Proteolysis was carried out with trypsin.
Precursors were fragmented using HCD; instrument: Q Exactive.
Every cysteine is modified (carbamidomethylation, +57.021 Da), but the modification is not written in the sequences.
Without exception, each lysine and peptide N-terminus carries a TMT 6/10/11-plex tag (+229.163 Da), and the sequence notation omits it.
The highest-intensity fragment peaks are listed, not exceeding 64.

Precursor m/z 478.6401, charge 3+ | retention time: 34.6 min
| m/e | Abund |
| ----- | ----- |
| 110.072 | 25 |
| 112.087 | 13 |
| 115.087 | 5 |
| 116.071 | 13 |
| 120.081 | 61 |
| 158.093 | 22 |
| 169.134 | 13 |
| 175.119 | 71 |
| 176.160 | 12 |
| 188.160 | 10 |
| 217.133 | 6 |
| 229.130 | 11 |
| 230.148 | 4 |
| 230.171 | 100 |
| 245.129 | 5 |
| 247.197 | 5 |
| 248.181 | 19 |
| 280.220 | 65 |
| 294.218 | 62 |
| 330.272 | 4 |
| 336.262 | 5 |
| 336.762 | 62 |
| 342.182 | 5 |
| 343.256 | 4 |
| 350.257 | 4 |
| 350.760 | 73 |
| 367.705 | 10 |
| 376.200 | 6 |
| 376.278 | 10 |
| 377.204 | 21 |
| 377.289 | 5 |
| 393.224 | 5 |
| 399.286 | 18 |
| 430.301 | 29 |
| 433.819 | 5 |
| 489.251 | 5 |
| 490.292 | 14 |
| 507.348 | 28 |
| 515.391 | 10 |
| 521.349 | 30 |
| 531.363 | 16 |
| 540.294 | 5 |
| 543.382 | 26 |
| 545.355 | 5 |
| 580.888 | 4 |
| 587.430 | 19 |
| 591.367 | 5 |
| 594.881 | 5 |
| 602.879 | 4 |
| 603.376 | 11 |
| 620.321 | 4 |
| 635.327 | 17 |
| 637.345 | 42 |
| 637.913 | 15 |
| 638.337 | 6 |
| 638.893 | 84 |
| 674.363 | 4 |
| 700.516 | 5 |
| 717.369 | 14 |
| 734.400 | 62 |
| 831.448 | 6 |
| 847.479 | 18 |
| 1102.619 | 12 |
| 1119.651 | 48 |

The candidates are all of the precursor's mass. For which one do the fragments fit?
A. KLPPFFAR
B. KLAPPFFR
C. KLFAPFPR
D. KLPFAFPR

It's A: KLPPFFAR. The matched b and y ions number 14 for A, 8 for B, 8 for C and 10 for D.

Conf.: 0.99
Fragment ions: 112.09 -> immonium R-NH3; 120.08 -> immonium F; 158.09 -> y1-NH3; 175.12 -> y1; 217.13 -> int. PF-CO; 229.13 -> y2-NH3; 230.17 -> tag ion; 245.13 -> int. PF; 294.22 -> b1^2; 342.18 -> int. PPF; 350.76 -> b2^2; 367.71 -> y6^2; 376.20 -> y3-NH3; 393.22 -> y3; 399.29 -> b3^2; 489.25 -> int. PPFF; 521.35 -> b5^2; 540.29 -> y4; 587.43 -> b1; 594.88 -> b6^2; 620.32 -> y5-NH3; 637.35 -> y5; 700.52 -> b2; 717.37 -> y6-NH3; 734.40 -> y6; 847.48 -> y7